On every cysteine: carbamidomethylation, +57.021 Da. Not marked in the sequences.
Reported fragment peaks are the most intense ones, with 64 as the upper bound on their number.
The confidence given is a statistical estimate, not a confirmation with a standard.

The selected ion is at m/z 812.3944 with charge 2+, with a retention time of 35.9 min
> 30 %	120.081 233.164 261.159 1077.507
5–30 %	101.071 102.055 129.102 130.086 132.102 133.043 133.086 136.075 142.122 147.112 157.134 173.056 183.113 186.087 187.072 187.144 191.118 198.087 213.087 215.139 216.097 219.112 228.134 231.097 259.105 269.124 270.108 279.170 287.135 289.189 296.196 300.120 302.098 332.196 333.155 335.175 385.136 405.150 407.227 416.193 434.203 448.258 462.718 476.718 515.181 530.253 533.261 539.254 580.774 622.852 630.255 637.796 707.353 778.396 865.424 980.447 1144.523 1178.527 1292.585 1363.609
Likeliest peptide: IFANTPDSACVLGMK [99%]
Molecular formula: C70H114N18O22S2 | Precursor mass error: -3.3 ppm | Explained intensity: 72% | Cleavages seen: 10 of 14 | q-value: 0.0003 | Measured neutral mass: 1622.774 Da
Peaks accounted for: 120.081: F immonium, 129.102: y1-H2O, 130.086: y1-NH3, 133.043: C(cam) immonium, 147.112: y1, 186.087: internal-AN, 191.118: internal-FA-CO, 198.087: internal-NT-H2O, 213.087: internal-PD, 216.097: internal-NT, 219.112: internal-FA, 233.164: a2, 261.159: b2, 269.124: internal-ANT-H2O, 287.135: internal-ANT, 300.120: internal-PDS, 332.196: b3, 333.155: internal-FAN, 335.175: y3, 434.203: internal-FANT, 448.258: y4, 530.253: b5-NH3, 539.254: y10++, 580.774: y11-H2O++, 630.255: internal-PDSACV, 637.796: y12-H2O++, 707.353: y6, 778.396: y7, 865.424: y8, 980.447: y9, 1077.507: y10, 1292.585: y12, 1363.609: y13

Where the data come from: The sample is from Salmo salar. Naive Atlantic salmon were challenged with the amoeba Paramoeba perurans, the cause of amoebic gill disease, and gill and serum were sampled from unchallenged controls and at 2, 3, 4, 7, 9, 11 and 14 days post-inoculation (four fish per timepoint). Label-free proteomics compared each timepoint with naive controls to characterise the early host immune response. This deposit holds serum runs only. Recorded for this sample: material: blood serum. The digestion used trypsin. Recorded with HCD fragmentation (instrument: Q Exactive).